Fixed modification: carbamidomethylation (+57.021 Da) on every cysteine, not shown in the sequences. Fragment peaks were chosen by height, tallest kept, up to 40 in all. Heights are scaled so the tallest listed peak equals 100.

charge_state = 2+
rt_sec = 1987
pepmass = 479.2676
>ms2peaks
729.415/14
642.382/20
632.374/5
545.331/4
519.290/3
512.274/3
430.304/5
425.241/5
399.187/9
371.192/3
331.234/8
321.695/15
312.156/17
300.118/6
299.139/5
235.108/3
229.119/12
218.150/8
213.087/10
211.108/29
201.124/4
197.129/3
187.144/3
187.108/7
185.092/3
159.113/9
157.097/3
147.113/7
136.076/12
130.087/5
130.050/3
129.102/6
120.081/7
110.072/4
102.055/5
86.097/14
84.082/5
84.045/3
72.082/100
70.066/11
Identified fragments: 147.113: y1; 218.150: y2; 331.234: y3; 430.304: y4; 545.331: y5; 642.382: y6; 321.695: y6^2; 729.415: y7; 130.050: b1; 229.119: b2; 129.102: y1-H2O; 130.087: y1-NH3; 211.108: b2-H2O; 102.055: a1; 201.124: a2; 157.097: SP-CO internal; 159.113: VS-CO internal; 185.092: SP internal; 187.108: VS internal; 213.087: PD internal; 300.118: SPD internal; 312.156: PDV internal; 399.187: VSPD internal; 425.241: PDVI internal; 70.066: immonium P; 72.082: immonium V; 84.082: immonium K-NH3; 86.097: immonium L/I
Matches:
1. (+42.01)-SVSPDVIAK | very strong, 99%
Error: +2.9 ppm
Backbone bonds with an ion: 8 of 8

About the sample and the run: For digestion, trypsin was used. These are HCD spectra.